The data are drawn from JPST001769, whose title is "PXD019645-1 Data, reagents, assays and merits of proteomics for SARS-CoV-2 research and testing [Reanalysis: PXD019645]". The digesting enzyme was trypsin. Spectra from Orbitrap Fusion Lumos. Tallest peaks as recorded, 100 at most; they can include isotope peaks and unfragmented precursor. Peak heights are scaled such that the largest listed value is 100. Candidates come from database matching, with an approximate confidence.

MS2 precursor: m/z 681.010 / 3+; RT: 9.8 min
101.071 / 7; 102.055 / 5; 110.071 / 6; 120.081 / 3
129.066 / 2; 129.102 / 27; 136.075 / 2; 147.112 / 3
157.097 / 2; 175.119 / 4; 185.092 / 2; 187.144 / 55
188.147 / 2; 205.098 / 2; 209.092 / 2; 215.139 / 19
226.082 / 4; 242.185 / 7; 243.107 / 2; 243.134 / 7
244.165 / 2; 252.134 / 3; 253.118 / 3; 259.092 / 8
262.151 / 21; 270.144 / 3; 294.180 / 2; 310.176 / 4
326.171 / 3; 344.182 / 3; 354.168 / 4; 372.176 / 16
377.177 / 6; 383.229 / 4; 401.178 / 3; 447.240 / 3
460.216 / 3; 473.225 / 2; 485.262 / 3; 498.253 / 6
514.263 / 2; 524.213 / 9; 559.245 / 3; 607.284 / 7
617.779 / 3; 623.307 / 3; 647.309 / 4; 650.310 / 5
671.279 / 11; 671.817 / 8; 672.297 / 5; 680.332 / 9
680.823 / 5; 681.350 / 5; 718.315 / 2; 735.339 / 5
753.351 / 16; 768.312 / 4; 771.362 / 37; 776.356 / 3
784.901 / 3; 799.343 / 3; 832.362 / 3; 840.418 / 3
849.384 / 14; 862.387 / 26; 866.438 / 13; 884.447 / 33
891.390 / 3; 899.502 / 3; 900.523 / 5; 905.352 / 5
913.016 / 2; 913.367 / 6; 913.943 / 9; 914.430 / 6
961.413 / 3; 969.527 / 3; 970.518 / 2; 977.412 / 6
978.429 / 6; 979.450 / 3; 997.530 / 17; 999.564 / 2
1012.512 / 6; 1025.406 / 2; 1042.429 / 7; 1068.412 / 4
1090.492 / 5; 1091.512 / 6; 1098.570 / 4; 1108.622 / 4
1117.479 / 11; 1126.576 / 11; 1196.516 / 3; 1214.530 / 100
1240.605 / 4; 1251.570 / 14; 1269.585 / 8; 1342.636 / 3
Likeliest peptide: TLEELLKPPEDEAEHYK (99%)
Modified residues: none | Chemical formula: C91H141N21O32 | Calculated mass: 2040.0052 Da | Bonds covered: 12 of 16 | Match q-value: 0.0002 | Precursor neutral mass: 2040.008 Da
Labelled peaks: 147.112 -> y1; 310.176 -> y2; 447.240 -> y3; 647.309 -> y5; 776.356 -> y6; 891.390 -> y7; 1117.479 -> y9; 559.245 -> y9^2; 1214.530 -> y10; 1342.636 -> y11; 671.817 -> y11^2; 784.901 -> y13^2; 913.943 -> y15^2; 215.139 -> b2; 344.182 -> b3; 473.225 -> b4; 129.102 -> y1-H2O; 1196.516 -> y10-H2O; 840.418 -> y14-H2O^2; 326.171 -> b3-H2O; 187.144 -> a2; 354.168 -> internal LEE-H2O; 372.176 -> internal LEE; 485.262 -> internal LEEL; 102.055 -> immonium E; 110.071 -> immonium H; 136.075 -> immonium Y; 188.147 -> a2+i